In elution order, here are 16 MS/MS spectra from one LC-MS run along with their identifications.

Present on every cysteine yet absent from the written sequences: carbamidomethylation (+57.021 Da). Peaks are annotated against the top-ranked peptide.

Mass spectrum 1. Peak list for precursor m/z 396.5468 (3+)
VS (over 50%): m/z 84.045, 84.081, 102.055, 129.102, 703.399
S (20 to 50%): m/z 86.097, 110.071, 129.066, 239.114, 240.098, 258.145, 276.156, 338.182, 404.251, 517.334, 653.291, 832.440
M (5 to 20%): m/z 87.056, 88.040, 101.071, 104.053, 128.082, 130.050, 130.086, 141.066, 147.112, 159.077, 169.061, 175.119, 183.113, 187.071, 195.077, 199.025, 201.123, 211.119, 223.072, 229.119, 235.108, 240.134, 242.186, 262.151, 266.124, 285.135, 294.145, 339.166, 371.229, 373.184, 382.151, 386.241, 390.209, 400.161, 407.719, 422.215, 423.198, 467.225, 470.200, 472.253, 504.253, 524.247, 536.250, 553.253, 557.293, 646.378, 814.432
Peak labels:
147.112	y1
276.156	y2
404.251	y3
517.334	y4
646.378	y5
703.399	y6
832.440	y7
129.102	y1-H2O
130.086	y1-NH3
258.145	y2-H2O
386.241	y3-H2O
814.432	y7-H2O
407.719	y7-H2O++
239.114	b2-H2O
240.098	b2-NH3
338.182	b3-H2O
339.166	b3-NH3
467.225	b4-H2O
524.247	b5-H2O
653.291	b6-H2O
101.071	a1
159.077	EG-CO internal
169.061	EG-H2O internal
187.071	EG internal
201.123	VE-CO internal
229.119	VE internal
242.186	LK internal
371.229	ELK internal
84.045	imm E-H2O
84.081	imm K-NH3
86.097	imm L/I
102.055	imm E
Best hit: QQVEGELKEK - almost certain, 99%

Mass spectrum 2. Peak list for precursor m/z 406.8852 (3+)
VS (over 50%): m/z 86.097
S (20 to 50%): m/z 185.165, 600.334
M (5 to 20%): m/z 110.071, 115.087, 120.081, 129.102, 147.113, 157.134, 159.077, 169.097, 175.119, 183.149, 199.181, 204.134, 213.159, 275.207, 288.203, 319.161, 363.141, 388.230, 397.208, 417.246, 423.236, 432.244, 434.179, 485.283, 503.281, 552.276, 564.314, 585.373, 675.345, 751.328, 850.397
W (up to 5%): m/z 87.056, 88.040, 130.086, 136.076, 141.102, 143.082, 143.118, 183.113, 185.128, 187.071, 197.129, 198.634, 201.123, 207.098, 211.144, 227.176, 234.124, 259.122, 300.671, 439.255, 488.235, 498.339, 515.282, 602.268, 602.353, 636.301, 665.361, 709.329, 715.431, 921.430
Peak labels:
147.113	y1
275.207	y2
636.301	y5
751.328	y6
850.397	y7
921.430	y8
227.176	b2
129.102	y1-H2O
130.086	y1-NH3
199.181	a2
86.097	imm L/I
88.040	imm D
Best hit: LLAAVDDMDKK - almost certain, 99%

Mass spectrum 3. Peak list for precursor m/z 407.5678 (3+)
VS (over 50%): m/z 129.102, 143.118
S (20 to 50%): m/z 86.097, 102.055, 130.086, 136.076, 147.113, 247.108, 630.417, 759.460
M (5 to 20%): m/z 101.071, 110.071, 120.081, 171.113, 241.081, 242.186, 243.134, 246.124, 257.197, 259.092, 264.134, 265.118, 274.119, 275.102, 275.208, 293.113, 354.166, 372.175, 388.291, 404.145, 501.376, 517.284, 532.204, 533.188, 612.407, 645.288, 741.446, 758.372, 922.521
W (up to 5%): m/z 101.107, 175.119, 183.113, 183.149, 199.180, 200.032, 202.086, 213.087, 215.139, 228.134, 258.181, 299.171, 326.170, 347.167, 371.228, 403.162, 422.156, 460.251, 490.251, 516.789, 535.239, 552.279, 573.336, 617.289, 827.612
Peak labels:
147.113	y1
275.208	y2
388.291	y3
501.376	y4
630.417	y5
759.460	y6
922.521	y7
171.113	b2
299.171	b3
129.102	y1-H2O
130.086	y1-NH3
257.197	y2-H2O
258.181	y2-NH3
612.407	y5-H2O
741.446	y6-H2O
371.228	y6-H2O++
516.789	y8-H2O++
517.284	y8-NH3++
143.118	a2
215.139	EL-CO internal
228.134	VQ internal
241.081	EE-H2O internal
242.186	LK internal
243.134	EL internal
259.092	EE internal
265.118	YE-CO internal
275.102	YE-H2O internal
293.113	YE internal
354.166	EEL-H2O internal
372.175	EEL internal
404.145	YEE-H2O internal
422.156	YEE internal
535.239	YEEL internal
86.097	imm L/I
101.071	imm Q
101.107	imm K
102.055	imm E
136.076	imm Y
Best hit: AVQYEELLKK - almost certain, 99%

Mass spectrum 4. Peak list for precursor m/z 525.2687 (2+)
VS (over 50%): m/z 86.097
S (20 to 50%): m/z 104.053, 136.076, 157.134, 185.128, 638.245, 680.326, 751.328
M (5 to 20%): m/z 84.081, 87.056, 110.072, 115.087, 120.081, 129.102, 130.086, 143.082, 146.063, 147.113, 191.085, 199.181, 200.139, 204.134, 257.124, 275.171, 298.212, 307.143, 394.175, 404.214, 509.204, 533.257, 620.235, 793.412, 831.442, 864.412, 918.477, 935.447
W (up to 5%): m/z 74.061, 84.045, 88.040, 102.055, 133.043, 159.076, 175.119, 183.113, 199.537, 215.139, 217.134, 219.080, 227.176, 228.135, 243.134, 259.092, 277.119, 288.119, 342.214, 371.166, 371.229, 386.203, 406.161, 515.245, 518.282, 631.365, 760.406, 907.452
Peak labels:
147.113	y1
204.134	y2
275.171	y3
404.214	y4
533.257	y5
680.326	y6
793.412	y7
907.452	y8
143.082	b2
257.124	b3
129.102	y1-H2O
130.086	y1-NH3
386.203	y4-H2O
515.245	y5-H2O
115.087	a2
406.161	FEE internal
84.045	imm E-H2O
84.081	imm K-NH3
86.097	imm L/I
87.056	imm N
102.055	imm E
120.081	imm F
Best hit: AANLFEEAGK - almost certain, 99%

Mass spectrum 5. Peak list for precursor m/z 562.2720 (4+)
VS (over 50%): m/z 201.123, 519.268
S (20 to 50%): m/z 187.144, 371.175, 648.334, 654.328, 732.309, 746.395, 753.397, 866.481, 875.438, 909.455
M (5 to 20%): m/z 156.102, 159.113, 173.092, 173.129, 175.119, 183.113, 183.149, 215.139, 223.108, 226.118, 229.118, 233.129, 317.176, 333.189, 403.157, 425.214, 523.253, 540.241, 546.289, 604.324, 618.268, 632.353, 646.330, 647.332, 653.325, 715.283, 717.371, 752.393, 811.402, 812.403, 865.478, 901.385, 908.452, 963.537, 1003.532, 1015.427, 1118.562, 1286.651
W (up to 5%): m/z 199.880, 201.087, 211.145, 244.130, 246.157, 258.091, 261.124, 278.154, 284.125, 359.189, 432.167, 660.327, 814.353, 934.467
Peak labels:
175.119	y1
246.157	y2
333.189	y3
519.268	y4
632.353	y5
746.395	y6
875.438	y7
1003.532	y8
1118.562	y9
1286.651	y11
229.118	b2
201.123	a2
284.125	DPA internal
432.167	CRD internal
Best hit: DLNSVCRDPADKENIWSAR - almost certain, 99%

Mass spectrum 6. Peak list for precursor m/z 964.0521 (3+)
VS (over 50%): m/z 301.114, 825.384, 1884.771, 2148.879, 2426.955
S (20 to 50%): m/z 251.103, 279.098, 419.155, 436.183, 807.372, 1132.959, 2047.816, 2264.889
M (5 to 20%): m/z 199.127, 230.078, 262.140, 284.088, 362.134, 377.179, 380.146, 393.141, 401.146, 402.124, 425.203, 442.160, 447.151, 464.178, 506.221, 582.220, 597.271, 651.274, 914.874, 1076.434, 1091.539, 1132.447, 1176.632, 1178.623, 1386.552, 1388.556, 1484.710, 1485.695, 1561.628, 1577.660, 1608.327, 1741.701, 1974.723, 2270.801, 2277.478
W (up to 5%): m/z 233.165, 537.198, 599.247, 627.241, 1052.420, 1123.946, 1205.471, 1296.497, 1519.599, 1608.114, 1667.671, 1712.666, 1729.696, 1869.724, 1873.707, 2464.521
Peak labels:
377.179	y3
506.221	y4
825.384	y6
1577.660	y13
1884.771	y16
2047.816	y17
2148.879	y18
1132.447	y19++
2426.955	y20
301.114	b3
464.178	b4
627.241	b5
807.372	y6-H2O
1052.420	y8-NH3
1386.552	y11-NH3
1123.946	y19-NH3++
1205.471	y20-NH3++
284.088	b3-NH3
447.151	b4-NH3
436.183	a4
599.247	a5
230.078	ND internal
251.103	SY internal
279.098	DY internal
362.134	YDT-H2O internal
380.146	YDT internal
393.141	NDY internal
442.160	DYY internal
Best hit: ANDYYDTYGSYSSGNYEDYRESDR - highly likely, 90%

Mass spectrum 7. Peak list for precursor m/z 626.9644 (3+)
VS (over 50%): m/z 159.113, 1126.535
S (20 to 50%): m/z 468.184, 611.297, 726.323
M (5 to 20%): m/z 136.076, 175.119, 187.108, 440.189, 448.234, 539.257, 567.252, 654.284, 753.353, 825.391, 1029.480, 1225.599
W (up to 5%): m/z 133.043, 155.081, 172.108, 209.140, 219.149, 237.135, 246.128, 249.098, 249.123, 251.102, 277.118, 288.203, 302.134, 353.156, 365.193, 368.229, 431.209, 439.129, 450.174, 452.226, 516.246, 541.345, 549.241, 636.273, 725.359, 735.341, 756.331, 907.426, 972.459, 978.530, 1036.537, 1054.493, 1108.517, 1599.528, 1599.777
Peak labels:
175.119	y1
288.203	y2
448.234	y3
611.297	y4
726.323	y5
825.391	y6
972.459	y7
1029.480	y8
1126.535	y9
1225.599	y10
187.108	b2
302.134	b3
654.284	b6
753.353	b7
907.426	b9
1054.493	b10
431.209	y3-NH3
1108.517	y9-H2O
636.273	b6-H2O
735.341	b7-H2O
159.113	a2
725.359	a7
155.081	PG internal
209.140	HV-CO internal
237.135	HV internal
353.156	SQH internal
365.193	QHV internal
439.129	DYC internal
452.226	SQHV internal
468.184	DSQH internal
516.246	PGFVD internal
133.043	imm C(cam)
136.076	imm Y
Best hit: SVDSQHVPGFVDYCLR - almost certain, 99%

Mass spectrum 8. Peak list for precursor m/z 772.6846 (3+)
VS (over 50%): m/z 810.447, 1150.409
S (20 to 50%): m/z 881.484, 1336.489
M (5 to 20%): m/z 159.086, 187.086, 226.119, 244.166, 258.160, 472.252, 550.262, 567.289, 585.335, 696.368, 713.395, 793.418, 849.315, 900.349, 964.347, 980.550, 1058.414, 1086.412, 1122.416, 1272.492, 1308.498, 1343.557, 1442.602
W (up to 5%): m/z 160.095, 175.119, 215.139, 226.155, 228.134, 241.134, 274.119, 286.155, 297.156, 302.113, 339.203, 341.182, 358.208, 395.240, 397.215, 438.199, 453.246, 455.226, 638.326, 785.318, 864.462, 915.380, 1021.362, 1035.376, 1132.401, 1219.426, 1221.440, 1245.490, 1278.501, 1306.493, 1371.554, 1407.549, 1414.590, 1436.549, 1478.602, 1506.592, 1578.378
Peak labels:
244.166	y2
358.208	y3
472.252	y4
585.335	y5
713.395	y6
810.447	y7
881.484	y8
980.550	y9
302.113	b2
849.315	b6
964.347	b7
1021.362	b8
1150.409	b9
1336.489	b10
1506.592	b12
226.155	y2-H2O
341.182	y3-NH3
455.226	y4-NH3
696.368	y6-NH3
793.418	y7-NH3
397.215	y7-NH3++
864.462	y8-NH3
785.318	b6-CH4SO
900.349	b7-CH4SO
1086.412	b9-CH4SO
1132.401	b9-H2O
1272.492	b10-CH4SO
1371.554	b11-CH4SO
1442.602	b12-CH4SO
274.119	a2
1122.416	a9
1308.498	a10
1478.602	a12
226.119	PQ internal
228.134	IN internal
258.160	WV-CO internal
286.155	WV internal
297.156	APQ internal
339.203	PQI internal
453.246	PQIN internal
567.289	PQINN internal
Best hit: DWDREM(ox)DGEWVAPQINNPK - almost certain, 99%

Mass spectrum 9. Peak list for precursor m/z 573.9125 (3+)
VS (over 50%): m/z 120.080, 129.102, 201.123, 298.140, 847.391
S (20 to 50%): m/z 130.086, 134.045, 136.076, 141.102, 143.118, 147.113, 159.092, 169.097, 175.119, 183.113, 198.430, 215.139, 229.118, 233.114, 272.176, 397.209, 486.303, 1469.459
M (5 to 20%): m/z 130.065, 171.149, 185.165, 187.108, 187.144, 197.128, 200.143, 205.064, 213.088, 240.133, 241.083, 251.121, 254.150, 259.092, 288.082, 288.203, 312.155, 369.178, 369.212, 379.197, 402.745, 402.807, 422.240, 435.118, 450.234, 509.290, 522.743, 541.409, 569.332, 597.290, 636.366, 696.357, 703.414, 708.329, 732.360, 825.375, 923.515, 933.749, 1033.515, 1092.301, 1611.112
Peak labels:
134.045	y1
233.114	y2
229.118	b2
397.209	b4
597.290	b6
696.357	b7
379.197	b4-H2O
450.234	b5-H2O
201.123	a2
369.212	a4
Best hit: EVAPAEVVDDGM(ox)EEVD - highly likely, 90%

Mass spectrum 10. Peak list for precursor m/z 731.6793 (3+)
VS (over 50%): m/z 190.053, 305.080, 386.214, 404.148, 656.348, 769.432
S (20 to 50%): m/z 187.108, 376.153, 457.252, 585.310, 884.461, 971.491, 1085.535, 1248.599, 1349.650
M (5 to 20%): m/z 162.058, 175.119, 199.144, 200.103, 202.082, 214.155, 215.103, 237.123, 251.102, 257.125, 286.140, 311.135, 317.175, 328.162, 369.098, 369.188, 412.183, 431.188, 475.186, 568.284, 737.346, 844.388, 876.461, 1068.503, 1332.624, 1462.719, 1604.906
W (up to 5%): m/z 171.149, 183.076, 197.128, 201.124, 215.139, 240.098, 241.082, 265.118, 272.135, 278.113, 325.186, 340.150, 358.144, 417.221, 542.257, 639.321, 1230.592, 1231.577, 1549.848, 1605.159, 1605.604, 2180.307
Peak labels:
175.119	y1
386.214	y3
457.252	y4
585.310	y5
656.348	y6
769.432	y7
884.461	y8
971.491	y9
1085.535	y10
1248.599	y11
1349.650	y12
1462.719	y13
190.053	b1
305.080	b2
404.148	b3
475.186	b4
844.388	b7
272.135	y2-NH3
369.188	y3-NH3
568.284	y5-NH3
639.321	y6-NH3
1068.503	y10-NH3
1230.592	y11-H2O
1231.577	y11-NH3
1332.624	y12-NH3
241.082	b2-CH4SO
340.150	b3-CH4SO
162.058	a1
376.153	a3
187.108	DV-CO internal
197.128	IT-H2O internal
200.103	AQ internal
202.082	NS internal
215.103	DV internal
215.139	IT internal
237.123	TY-CO internal
257.125	QQ internal
265.118	TY internal
278.113	YN internal
286.140	DVA internal
328.162	AQQ internal
Best hit: (ac)-M(ox)DVAQQITYNSDLAQAPNR - almost certain, 99%

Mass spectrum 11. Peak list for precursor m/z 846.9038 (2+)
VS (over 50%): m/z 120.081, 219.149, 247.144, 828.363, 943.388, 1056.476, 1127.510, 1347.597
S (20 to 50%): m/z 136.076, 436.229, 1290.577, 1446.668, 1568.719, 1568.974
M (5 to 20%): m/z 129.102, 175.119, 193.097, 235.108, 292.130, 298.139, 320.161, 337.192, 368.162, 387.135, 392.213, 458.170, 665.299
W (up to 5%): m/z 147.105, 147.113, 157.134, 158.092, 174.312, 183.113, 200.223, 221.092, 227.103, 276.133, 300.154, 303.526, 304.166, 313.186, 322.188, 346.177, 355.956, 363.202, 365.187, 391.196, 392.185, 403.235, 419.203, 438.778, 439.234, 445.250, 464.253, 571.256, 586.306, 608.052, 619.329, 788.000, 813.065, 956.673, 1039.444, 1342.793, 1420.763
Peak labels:
175.119	y1
322.188	y2
436.229	y3
665.299	y5
828.363	y6
943.388	y7
1056.476	y8
1127.510	y9
1290.577	y10
1347.597	y11
1446.668	y12
247.144	b2
403.235	b4
158.092	y1-NH3
419.203	y3-NH3
1039.444	y8-NH3
619.329	b6-H2O
219.149	a2
193.097	GY-CO internal
221.092	GY internal
235.108	YA internal
292.130	GYA internal
300.154	ALD internal
320.161	VGY internal
391.196	VGYA internal
392.185	LDY internal
120.081	imm F
136.076	imm Y
Best hit: FVVGYALDYNDNFR - almost certain, 99%

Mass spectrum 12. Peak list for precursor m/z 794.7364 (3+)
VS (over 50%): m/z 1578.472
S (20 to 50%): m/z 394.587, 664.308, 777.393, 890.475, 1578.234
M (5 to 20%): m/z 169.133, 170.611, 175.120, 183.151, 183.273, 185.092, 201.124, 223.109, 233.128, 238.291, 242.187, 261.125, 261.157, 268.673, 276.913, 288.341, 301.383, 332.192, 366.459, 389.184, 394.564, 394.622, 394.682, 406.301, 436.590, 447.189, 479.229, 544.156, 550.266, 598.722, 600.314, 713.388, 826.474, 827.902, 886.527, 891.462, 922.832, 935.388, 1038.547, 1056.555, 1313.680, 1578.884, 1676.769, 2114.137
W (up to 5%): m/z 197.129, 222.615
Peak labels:
261.157	y2
332.192	y3
479.229	y4
550.266	y5
664.308	y6
777.393	y7
890.475	y8
242.187	b2
826.474	b7
1056.555	b9
600.314	y6-CH4SO
169.133	b3-H2O++
1038.547	b9-H2O
Best hit: LKIDQLDETWSYLINAM(ox)ANK - almost certain, 99%

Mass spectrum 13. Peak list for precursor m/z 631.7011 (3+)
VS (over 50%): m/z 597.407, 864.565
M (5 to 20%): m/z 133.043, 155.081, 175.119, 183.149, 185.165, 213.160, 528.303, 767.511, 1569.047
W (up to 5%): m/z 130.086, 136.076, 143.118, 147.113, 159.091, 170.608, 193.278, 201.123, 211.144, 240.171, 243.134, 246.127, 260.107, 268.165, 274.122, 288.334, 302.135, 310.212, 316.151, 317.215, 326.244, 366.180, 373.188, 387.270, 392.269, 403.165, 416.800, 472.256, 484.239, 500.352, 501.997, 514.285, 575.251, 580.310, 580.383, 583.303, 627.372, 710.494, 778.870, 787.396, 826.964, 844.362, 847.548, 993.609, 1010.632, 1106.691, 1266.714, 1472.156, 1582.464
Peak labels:
175.119	y1
387.270	y3
500.352	y4
597.407	y5
710.494	y6
767.511	y7
864.565	y8
993.609	y9
1106.691	y10
1266.714	y11
213.160	b2
326.244	b3
528.303	b5
627.372	b6
787.396	b7
580.383	y5-NH3
847.548	y8-NH3
185.165	a2
155.081	PG internal
183.149	LP-CO internal
201.123	IS internal
211.144	LP internal
243.134	LE internal
246.127	CL-CO internal
260.107	VC internal
268.165	PGL internal
274.122	CL internal
302.135	SDV internal
310.212	PIV internal
316.151	ISD internal
373.188	VCL internal
403.165	CLE internal
133.043	imm C(cam)
Best hit: VIISDVCLEPGLPIVLR - almost certain, 99%

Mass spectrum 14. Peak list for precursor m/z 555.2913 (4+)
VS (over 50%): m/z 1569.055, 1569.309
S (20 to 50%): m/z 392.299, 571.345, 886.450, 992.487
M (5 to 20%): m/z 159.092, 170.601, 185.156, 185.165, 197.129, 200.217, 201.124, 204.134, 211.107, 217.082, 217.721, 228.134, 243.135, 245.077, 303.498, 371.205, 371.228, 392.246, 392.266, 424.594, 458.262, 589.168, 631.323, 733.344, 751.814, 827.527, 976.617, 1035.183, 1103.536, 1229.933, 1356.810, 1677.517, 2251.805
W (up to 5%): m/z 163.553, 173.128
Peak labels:
371.205	y3
631.323	y5
992.487	y8
371.228	b3
458.262	b4
571.345	b5
886.450	b8
Best hit: KLESLADEIVQDFVLM(ox)HSK - highly likely, 90%

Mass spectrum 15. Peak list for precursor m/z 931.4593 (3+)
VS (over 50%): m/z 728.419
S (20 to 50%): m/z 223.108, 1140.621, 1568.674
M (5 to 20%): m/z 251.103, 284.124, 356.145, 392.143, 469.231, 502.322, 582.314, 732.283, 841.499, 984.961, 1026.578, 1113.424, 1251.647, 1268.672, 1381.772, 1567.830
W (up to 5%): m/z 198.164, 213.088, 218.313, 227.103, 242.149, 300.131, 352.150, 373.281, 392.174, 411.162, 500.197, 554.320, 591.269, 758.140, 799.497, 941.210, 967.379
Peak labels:
373.281	y3
502.322	y4
728.419	y6
841.499	y7
1026.578	y9
1140.621	y10
1268.672	y11
1381.772	y12
251.103	b2
352.150	b3
1113.424	b10
1251.647	y11-NH3
732.283	b7-H2O
223.108	a2
213.088	DP internal
227.103	PE internal
242.149	IQ internal
284.124	PDA internal
300.131	QNG internal
356.145	PEE internal
469.231	IPEE internal
500.197	PDASE internal
582.314	PEELL internal
Best hit: SYTDPDASEFLNAIQNGQIPEELLK - highly likely, 90%

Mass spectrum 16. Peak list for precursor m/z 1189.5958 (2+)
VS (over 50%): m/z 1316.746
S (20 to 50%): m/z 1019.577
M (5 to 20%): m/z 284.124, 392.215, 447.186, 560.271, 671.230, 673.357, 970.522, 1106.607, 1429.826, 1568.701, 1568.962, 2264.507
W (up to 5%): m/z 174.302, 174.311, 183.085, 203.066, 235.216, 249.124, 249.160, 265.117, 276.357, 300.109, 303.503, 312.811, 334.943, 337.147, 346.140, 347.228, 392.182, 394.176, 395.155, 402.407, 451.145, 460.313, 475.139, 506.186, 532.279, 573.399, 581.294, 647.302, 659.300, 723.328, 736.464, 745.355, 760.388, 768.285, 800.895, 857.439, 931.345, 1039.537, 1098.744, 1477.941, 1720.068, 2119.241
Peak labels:
347.228	y3
460.313	y4
573.399	y5
736.464	y6
1019.577	y9
1106.607	y10
1316.746	y12
1429.826	y13
203.066	b2
768.285	b7-H2O
931.345	b8-H2O
249.124	FT internal
265.117	TY internal
284.124	PGE internal
447.186	PGEY internal
451.145	DGYD internal
560.271	PGEYL internal
581.294	PLSPGE internal
673.357	PGEYLI internal
Best hit: SDGYDFTYLPLSPGEYLISIK - highly likely, 90%

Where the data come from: The sample was obtained from Schistosoma mansoni. Proteolysis: trypsin.